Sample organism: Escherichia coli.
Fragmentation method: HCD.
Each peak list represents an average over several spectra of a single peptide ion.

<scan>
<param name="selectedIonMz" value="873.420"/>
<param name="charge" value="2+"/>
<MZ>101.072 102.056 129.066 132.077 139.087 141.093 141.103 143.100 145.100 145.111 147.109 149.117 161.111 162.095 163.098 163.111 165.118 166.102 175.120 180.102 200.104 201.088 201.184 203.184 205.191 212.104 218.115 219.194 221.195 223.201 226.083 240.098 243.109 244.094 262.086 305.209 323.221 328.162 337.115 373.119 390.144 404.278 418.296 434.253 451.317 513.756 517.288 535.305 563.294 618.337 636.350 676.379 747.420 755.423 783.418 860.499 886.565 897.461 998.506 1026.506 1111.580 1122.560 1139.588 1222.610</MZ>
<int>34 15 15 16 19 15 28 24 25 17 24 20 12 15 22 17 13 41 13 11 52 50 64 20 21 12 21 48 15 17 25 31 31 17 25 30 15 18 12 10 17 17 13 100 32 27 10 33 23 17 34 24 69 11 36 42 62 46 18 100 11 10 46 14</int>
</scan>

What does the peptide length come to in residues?
Residues: 12.

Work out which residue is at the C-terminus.
A, alanine.

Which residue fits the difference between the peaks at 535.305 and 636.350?
The gap amounts to 101.045; the matching residue is threonine (T) at residue mass 101.048.

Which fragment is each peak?
mz,ion
218.115,y2
434.253,b1
535.305,b2
636.350,b3
783.418,b4
897.461,b5
1026.506,b6
1139.588,b7
200.104,y2-H2O
201.088,y2-NH3
328.162,y3-H2O
517.288,b2-H2O
618.337,b3-H2O
1122.560,b7-NH3
1222.610,b8-CH4SO
755.423,a4
998.506,a6
1111.580,a7
390.144,internal M(ox)NQ
101.072,Imm-Q
102.056,Imm-E
305.209,intact tag

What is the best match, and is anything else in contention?
  (itraq8)-ETTFNELM(ox)NQQA (99%)

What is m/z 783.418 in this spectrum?
m/z 783.418, ion b4, the first 4 residues (ETTF), charge 1+.

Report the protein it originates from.
Trigger factor (tig, P0A850), residues 421 to 432.

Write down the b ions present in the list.
b1, b2, b3, b4, b5, b6 and b7.